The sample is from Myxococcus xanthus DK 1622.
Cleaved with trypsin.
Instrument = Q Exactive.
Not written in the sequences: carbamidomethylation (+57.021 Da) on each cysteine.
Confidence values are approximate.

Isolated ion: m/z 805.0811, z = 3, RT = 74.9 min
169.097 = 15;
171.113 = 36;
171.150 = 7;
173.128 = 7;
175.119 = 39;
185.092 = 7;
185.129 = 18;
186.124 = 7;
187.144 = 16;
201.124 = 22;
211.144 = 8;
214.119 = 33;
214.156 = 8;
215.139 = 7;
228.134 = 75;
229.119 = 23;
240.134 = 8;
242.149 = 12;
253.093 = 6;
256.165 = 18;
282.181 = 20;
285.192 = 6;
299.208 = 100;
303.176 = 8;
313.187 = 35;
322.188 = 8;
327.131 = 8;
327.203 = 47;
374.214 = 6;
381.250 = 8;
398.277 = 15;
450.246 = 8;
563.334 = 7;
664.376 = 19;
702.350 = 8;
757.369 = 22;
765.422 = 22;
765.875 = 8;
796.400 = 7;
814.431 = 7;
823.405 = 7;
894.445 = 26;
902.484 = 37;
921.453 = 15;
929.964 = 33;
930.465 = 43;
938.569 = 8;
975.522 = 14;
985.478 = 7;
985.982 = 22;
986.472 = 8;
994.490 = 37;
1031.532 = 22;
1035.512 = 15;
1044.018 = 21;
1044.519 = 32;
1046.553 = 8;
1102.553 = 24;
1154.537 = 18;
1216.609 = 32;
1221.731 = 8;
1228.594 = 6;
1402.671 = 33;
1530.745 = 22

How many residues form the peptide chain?
The peptide is 22 residues long.

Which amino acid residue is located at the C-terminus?
R = arginine.

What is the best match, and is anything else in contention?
{"LGGVVEAGSIQWNAEHTTLQFR": "99%"}

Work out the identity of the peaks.
- 171.113: b2
- 173.128: internal-SI-CO
- 175.119: y1
- 187.144: internal-TL-CO
- 201.124: internal-SI
- 214.119: internal-GGV
- 214.156: internal-IQ-CO
- 215.139: internal-TL
- 228.134: b3
- 229.119: internal-VE
- 242.149: internal-IQ
- 256.165: internal-GVV
- 299.208: a4
- 313.187: internal-GGVV
- 322.188: y2
- 327.203: b4
- 374.214: y6-H2O++
- 450.246: y3
- 563.334: y4
- 664.376: y5
- 757.369: y12-NH3++
- 765.422: y6
- 765.875: y12++
- 894.445: y15++
- 902.484: y7
- 921.453: y16-NH3++
- 929.964: y16++
- 930.465: y16++ M+1
- 985.478: y17-H2O++
- 994.490: y17++
- 1031.532: y8
- 1035.512: y18-NH3++
- 1044.018: y18++
- 1044.519: y18++ M+1
- 1216.609: y10
- 1530.745: y12

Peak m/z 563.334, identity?
m/z 563.334 corresponds to y4, i.e. the last 4 residues (LQFR), charge 1+.